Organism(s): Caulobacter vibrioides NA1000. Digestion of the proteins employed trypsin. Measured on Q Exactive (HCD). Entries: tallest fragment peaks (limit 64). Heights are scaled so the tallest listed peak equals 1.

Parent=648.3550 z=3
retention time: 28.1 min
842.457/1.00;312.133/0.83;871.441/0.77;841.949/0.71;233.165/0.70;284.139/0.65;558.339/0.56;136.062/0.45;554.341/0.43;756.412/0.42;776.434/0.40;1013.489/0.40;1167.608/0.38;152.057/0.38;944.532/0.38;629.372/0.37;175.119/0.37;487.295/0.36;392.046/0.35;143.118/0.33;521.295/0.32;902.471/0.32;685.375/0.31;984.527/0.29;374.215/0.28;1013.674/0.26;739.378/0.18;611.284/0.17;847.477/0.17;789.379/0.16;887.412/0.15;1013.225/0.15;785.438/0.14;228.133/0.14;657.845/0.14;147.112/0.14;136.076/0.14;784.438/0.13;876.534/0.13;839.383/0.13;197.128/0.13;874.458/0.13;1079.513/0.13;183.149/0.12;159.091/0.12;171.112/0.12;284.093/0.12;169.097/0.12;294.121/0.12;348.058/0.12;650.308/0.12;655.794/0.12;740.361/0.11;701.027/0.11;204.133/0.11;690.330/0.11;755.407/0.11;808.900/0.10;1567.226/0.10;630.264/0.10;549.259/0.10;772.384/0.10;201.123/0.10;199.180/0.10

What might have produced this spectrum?
  FIDQERLPPAFAALAQR, 99%

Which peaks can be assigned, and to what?
| m/z | ion |
|---|---|
| 842.457 | y(15) 2+ M+1 |
| 841.949 | y(15) 2+ |
| 233.165 | a(2) |
| 558.339 | y(5) |
| 776.434 | y(7) |
| 1167.608 | b(10) |
| 944.532 | y(9) |
| 629.372 | y(6) |
| 175.119 | y(1) |
| 487.295 | y(4) |
| 521.295 | y(10) 2+ |
| 902.471 | b(7) |
| 374.215 | y(3) |
| 847.477 | y(8) |
| 789.379 | b(6) |
| 657.845 | b(11) 2+ |
| 784.438 | y(14) 2+ |

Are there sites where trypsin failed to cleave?
The chain stayed uncut after R6, which makes 1.

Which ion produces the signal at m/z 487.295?
At m/z 487.295 the ion is y(4), which denotes the last 4 residues (LAQR), charge 1+.